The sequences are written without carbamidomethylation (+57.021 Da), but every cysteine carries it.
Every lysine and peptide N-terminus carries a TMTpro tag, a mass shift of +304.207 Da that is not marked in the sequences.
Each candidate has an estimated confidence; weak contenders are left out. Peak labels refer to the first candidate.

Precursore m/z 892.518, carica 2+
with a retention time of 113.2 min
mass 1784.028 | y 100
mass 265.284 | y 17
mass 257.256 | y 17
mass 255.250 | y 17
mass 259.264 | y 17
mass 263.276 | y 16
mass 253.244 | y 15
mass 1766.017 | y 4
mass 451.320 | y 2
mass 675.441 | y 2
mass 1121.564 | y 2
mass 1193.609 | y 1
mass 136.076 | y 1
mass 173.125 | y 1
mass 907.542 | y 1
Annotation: 451.320 -> y1, 675.441 -> b4, 907.542 -> y5, 1121.564 -> b8, 1784.028 -> prec
Shortlist:
* SLGLSDEDIVK, strong, 90%
Chemical formula: C66[13C]14H136N14[15N]4O26 | Calculated monoisotopic mass: 1783.0224 Da | Explained intensity: 50% | Cleavages seen: 4 of 10 | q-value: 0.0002 | Measured neutral mass: 1783.021 Da | Order not fixed by the main ion series: S1-L4, S5-D6, E7-D8, I9-V10

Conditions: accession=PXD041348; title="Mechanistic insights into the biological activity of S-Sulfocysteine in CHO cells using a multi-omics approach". This sample is of Cricetulus griseus origin. Recorded for this sample: run type: fraction series; strain: CHO-K1 GS; material: cells; extract: tryptic peptides, high pH reversed-phase fraction; fraction: fraction 2. The proteins underwent trypsin digestion. The instrument in this experiment was timsTOF Pro.